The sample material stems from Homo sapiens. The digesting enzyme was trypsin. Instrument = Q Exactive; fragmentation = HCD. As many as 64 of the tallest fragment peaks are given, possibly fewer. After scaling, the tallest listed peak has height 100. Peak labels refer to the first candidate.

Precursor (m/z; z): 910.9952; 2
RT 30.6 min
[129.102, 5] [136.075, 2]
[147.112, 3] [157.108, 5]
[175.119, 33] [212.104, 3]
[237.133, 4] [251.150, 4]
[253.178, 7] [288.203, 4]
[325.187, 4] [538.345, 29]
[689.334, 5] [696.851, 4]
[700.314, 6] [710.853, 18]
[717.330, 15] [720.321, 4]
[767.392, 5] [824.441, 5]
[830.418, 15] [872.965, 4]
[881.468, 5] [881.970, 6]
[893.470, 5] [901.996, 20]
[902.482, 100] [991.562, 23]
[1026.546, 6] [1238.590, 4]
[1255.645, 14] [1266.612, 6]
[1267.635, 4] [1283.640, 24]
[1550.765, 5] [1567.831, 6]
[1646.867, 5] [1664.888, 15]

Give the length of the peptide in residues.
Its length is 15 residues.

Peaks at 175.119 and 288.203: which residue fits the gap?
A residue mass of 113.084, that of leucine or isoleucine (L/I), matches the observed gap of 113.084.

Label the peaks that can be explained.
136.08 is Y immonium, 157.11 is y1-H2O, 175.12 is y1, 212.10 is int(PN), 237.13 is b2-NH3, 251.15 is int(HL), 288.20 is y2, 325.19 is int(PVQ), 538.35 is y4, 689.33 is a6, 700.31 is b6-NH3, 710.85 is b12(2+), 717.33 is b6, 767.39 is b13(2+), 824.44 is y14-NH3(2+), 830.42 is b7, 902.00 is precursor-H2O(2+), 902.48 is precursor-NH3(2+), 991.56 is y8, 1026.55 is b9, 1255.65 is a11, 1266.61 is b11-NH3, 1283.64 is b11, 1567.83 is y13, 1646.87 is b14, 1664.89 is y14

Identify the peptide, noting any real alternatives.
  RPNYGEIPVQEHLLR: 0.99

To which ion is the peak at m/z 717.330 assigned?
m/z 717.330 represents b6, namely the first 6 residues (RPNYGE), charge 1+.

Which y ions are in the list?
y1, y2, y4, y8, y13 and y14.

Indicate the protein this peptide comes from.
Cytospin-A (SPECC1L, Q69YQ0), residues 905 to 919.